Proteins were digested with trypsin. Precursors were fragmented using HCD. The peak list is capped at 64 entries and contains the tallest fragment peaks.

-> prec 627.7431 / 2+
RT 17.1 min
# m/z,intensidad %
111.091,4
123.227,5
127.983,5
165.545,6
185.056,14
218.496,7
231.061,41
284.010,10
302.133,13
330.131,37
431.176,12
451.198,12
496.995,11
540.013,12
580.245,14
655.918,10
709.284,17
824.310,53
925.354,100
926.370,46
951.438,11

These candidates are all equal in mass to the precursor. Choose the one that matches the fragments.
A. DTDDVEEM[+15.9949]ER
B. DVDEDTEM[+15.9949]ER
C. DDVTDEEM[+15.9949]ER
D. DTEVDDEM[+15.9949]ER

Result: C, DDVTDEEM[+15.9949]ER. For the b and y ions, the match counts are 3 for A, 4 for B, 8 for C and 2 for D.

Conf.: 0.99
Ion assignments: {"b2": 231.061, "a3": 302.133, "b3": 330.131, "b4": 431.176, "y3": 451.198, "y4": 580.245, "y5": 709.284, "y6": 824.310, "y7": 925.354}